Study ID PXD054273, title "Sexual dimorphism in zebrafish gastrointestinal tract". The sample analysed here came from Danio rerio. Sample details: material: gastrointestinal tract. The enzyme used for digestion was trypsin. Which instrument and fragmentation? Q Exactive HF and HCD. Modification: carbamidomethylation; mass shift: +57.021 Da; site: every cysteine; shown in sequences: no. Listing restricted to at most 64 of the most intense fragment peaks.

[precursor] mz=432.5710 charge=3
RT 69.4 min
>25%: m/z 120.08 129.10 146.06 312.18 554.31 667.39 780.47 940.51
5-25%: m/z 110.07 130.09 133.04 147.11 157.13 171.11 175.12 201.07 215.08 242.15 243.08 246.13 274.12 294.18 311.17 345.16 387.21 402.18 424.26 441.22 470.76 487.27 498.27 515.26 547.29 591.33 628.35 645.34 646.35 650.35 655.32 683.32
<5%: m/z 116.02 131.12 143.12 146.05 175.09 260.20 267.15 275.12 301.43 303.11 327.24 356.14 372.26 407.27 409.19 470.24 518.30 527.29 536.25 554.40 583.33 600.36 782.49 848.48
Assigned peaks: immonium F 120.08, y1-H2O 129.10, y1-NH3 130.09, y1 147.11, y2 260.20, y3 407.27, y4-NH3 518.30, b5 547.29, b6-H2O 628.35, y5 650.35, y7 848.48
Proposed sequence: DGFKVVDQFLK [99%]
Error: -0.7 ppm; Backbone bonds with an ion: 6 of 10; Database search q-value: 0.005; Observed mass: 1294.691 Da; Stretches of unproven order: D1-K4, D7-Q8
Apparently also in the isolation window: LGALCLLLEHR, charge 3, m/z 432.25; its peaks: b2 171.11, y1 175.12, b3 242.15, y2 312.18, b5 515.26, y4 554.31, y5 667.39, y6 780.47, y7 940.51